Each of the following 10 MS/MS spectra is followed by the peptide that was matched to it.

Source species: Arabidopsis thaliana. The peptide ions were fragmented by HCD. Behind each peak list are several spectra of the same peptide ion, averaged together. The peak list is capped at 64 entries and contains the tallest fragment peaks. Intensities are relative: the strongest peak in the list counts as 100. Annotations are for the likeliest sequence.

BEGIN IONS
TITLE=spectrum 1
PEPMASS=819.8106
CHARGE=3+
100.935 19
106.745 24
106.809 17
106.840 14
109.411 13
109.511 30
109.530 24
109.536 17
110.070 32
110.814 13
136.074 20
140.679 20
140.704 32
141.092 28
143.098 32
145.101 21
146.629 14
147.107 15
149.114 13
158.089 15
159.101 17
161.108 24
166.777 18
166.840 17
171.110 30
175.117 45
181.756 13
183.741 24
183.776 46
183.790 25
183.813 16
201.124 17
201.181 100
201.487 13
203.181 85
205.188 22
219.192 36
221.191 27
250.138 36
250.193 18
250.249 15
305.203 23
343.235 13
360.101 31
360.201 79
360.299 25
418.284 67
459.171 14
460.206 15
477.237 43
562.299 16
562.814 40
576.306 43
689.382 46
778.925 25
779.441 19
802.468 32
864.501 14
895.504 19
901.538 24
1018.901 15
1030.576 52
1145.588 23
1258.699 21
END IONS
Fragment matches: 418.284 (b1), 1030.576 (y10), 689.382 (y7), 175.117 (y1), 576.306 (y6), 477.237 (y5), 802.468 (y8), 778.925 (b8^2+), 901.538 (y9), 1145.588 (y11), 1258.699 (y12), 460.206 (y5-NH3), 158.089 (y1-NH3)
Sequence: (itraq8)-LSFK(itraq8)DIDEVILVGGSTR (99%)
Mods: an iTRAQ 8-plex tag on the N-terminus and an iTRAQ 8-plex tag on K4
Elemental formula: C96[13C]14H185N27[15N]2O33

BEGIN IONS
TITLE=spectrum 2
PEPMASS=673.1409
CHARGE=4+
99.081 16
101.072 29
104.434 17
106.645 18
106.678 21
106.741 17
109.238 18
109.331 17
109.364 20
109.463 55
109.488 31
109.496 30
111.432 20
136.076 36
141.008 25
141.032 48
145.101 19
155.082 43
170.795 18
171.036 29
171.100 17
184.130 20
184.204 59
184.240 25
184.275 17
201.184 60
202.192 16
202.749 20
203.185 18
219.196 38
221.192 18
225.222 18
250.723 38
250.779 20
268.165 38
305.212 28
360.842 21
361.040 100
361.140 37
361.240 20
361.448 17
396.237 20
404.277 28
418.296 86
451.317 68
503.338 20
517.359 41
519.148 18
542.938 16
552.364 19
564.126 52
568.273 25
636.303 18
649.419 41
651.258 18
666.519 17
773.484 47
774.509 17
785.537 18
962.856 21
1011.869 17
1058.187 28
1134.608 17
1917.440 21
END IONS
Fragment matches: 418.296 (b1), 451.317 (y1), 773.484 (b4), 517.359 (b2), 649.419 (y3), 101.072 (Q immonium), 305.212 (cleaved tag), 552.364 (y2), 1134.608 (b7)
Sequence: (itraq8)-IVQQMTEIIPGLQGDLPTK(itraq8) (90%)
Mods: an iTRAQ 8-plex tag on the N-terminus and an iTRAQ 8-plex tag on K19
Elemental formula: C106[13C]14H205N29[15N]2O35S

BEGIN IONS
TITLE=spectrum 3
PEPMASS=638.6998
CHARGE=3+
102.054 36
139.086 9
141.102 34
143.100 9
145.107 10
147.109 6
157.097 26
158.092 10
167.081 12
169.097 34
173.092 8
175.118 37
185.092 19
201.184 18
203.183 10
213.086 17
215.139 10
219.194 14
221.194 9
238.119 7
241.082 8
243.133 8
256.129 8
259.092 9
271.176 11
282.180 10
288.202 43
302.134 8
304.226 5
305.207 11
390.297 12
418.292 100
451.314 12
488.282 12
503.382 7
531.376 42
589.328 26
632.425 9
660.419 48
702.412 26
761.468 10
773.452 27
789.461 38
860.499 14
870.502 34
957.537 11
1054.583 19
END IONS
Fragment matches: 418.292 (b1), 660.419 (b3), 288.202 (y2), 531.376 (b2), 789.461 (b4), 175.118 (y1), 102.054 (E immonium), 870.502 (y8), 141.102 (internal AP-CO), 169.097 (internal AP), 773.452 (y7), 702.412 (y6), 589.328 (y5), 157.097 (internal PS-CO), 1054.583 (y10), 185.092 (internal PS), 860.499 (b5), 167.081 (internal PS-H2O), 488.282 (y4), 390.297 (a1), 271.176 (y2-NH3), 957.537 (p^2+), 305.207 (cleaved tag), 282.180 (internal PAL), 761.468 (a4), 215.139 (internal LT), 158.092 (y1-NH3), 259.092 (internal EE), 632.425 (a3), 173.092 (internal TA), 243.133 (internal LE), 256.129 (internal APS), 241.082 (internal EE-H2O), 302.134 (internal TAE), 503.382 (a2), 238.119 (internal APS-H2O)
Sequence: (itraq8)-LLEEAPSPALTAELR (99%)
Mods: an iTRAQ 8-plex tag on the N-terminus
Elemental formula: C78[13C]7H144N21[15N]O27

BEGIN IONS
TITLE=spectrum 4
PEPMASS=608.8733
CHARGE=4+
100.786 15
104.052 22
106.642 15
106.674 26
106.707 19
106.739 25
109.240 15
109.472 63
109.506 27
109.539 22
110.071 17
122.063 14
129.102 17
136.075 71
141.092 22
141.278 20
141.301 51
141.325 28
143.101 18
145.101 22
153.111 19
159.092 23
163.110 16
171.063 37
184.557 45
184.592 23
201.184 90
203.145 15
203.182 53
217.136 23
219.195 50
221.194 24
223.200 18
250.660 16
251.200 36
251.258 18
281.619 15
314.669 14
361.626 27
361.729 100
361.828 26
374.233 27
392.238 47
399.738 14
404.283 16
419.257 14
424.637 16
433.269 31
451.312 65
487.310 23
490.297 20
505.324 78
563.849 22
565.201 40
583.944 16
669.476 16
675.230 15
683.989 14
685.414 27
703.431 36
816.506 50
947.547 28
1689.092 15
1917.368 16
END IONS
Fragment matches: 505.324 (b2), 451.312 (y1), 816.506 (b5), 392.238 (b1), 703.431 (b4), 947.547 (b6), 685.414 (b4-H2O), 487.310 (b2-H2O), 563.849 (y5^2+), 104.052 (M immonium)
Sequence: (itraq8)-SIPTIMIFVGGEK(itraq8)K(itraq8) (99%)
Mods: an iTRAQ 8-plex tag on the N-terminus, an iTRAQ 8-plex tag on K13 and an iTRAQ 8-plex tag on K14
Elemental formula: C91[13C]21H190N25[15N]3O28S

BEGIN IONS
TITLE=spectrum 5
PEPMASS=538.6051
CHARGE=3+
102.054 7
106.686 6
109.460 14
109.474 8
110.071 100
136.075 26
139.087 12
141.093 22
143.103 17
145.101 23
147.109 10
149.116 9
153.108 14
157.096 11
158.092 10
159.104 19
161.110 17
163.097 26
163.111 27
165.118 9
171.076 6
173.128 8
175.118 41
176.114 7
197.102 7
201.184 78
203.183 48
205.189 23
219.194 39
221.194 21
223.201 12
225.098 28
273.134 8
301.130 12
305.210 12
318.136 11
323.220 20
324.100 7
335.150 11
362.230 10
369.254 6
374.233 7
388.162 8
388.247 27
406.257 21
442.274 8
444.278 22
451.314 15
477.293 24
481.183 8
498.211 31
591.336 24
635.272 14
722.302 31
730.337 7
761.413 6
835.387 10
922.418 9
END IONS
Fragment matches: 110.071 (H immonium), 175.118 (y1), 722.302 (y5), 498.211 (y3), 136.075 (Y immonium), 477.293 (b2), 591.336 (b3), 406.257 (b1), 635.272 (y4), 305.210 (cleaved tag), 318.136 (y4^2+), 335.150 (y2), 158.092 (y1-NH3), 835.387 (y6), 922.418 (y7), 388.162 (internal SHY), 481.183 (y3-NH3), 761.413 (b5-H2O)
Sequence: (itraq8)-TANTSLSHYC(cam)R (99%)
Mods: an iTRAQ 8-plex tag on the N-terminus and carbamidomethylation on C10
Elemental formula: C60[13C]7H108N21[15N]O22S

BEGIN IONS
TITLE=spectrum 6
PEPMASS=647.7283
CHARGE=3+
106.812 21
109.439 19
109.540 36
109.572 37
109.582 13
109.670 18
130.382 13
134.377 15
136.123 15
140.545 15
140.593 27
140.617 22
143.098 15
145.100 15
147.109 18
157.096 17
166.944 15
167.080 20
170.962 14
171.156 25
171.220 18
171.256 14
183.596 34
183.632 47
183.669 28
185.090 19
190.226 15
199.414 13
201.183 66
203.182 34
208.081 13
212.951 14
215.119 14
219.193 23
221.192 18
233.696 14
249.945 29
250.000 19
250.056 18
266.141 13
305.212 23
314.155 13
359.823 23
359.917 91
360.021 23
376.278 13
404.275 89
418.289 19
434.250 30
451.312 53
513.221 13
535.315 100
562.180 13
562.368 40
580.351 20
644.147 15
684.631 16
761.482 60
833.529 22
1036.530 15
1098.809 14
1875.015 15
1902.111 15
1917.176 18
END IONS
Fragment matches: 535.315 (b2), 404.275 (b1), 761.482 (b4), 451.312 (y1), 305.212 (cleaved tag), 580.351 (y2), 376.278 (a1)
Sequence: (itraq8)-VMLIAVFPSVEK(itraq8) (90%)
Mods: an iTRAQ 8-plex tag on the N-terminus and an iTRAQ 8-plex tag on K12
Elemental formula: C77[13C]14H153N19[15N]2O22S

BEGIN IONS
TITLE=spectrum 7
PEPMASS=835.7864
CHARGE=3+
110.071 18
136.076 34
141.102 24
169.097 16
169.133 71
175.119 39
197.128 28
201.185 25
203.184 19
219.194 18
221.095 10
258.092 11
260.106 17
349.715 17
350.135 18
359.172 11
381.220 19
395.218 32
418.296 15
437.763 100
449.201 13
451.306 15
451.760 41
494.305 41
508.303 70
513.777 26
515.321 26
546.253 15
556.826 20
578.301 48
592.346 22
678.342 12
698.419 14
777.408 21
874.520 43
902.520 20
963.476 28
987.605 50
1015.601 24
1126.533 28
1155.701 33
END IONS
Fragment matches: 508.303 (b6^2+), 987.605 (a6), 874.520 (a5), 451.760 (b5^2+), 175.119 (y1), 136.076 (Y immonium), 395.218 (b4^2+), 963.476 (y8), 1126.533 (y9), 515.321 (b2-NH3), 1015.601 (b6), 592.346 (b8^2+), 777.408 (y6), 556.826 (b7^2+), 902.520 (b5), 350.135 (internal YGE), 546.253 (internal PVYGE), 449.201 (internal VYGE), 678.342 (y5), 359.172 (internal VMQ)
Sequence: (itraq8)-ARPC(cam)LLPAPVYGEVMQMLR (99%)
Mods: an iTRAQ 8-plex tag on the N-terminus and carbamidomethylation on C4
Elemental formula: C104[13C]7H185N30[15N]O28S3

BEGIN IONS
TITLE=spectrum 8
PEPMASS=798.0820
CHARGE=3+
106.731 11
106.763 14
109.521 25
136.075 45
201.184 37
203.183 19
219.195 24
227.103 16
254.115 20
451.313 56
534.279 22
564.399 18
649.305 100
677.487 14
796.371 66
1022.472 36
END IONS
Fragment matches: 649.305 (b3), 796.371 (b4), 451.313 (y1), 136.075 (Y immonium), 1022.472 (b6), 534.279 (b2), 564.399 (y2), 227.103 (internal PE), 677.487 (y3)
Sequence: (itraq8)-NDDFPEPSSYMQLLK(itraq8) (99%)
Mods: an iTRAQ 8-plex tag on the N-terminus and an iTRAQ 8-plex tag on K15
Elemental formula: C93[13C]14H166N24[15N]2O33S

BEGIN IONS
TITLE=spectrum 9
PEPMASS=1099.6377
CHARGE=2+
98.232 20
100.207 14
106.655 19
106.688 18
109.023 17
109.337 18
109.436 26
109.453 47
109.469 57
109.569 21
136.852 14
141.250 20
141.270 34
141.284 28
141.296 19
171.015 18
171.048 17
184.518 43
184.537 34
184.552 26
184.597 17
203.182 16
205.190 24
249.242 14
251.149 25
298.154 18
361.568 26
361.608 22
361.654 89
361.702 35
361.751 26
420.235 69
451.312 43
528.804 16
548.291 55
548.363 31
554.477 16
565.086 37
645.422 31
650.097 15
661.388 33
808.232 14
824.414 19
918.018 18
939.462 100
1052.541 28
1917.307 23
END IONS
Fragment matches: 939.462 (b5), 420.235 (b1), 548.291 (b2), 451.312 (y1), 548.363 (y2), 645.422 (y3), 1052.541 (b6)
Sequence: (itraq8)-DQIYDIFQLLPPK(itraq8) (99%)
Mods: an iTRAQ 8-plex tag on the N-terminus and an iTRAQ 8-plex tag on K13
Elemental formula: C90[13C]14H164N22[15N]2O27

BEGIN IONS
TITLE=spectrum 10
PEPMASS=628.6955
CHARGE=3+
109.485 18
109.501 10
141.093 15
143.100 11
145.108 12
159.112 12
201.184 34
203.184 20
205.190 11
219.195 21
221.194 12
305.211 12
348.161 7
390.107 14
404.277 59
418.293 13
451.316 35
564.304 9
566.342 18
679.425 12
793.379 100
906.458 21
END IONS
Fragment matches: 793.379 (b4), 404.277 (b1), 451.316 (y1), 906.458 (b5), 566.342 (y2), 390.107 (internal C(cam)ND), 305.211 (cleaved tag), 679.425 (y3), 564.304 (b2)
Sequence: (itraq8)-VC(cam)NDILSVIDK(itraq8) (99%)
Mods: an iTRAQ 8-plex tag on the N-terminus, carbamidomethylation on C2 and an iTRAQ 8-plex tag on K11
Elemental formula: C68[13C]14H142N20[15N]2O25S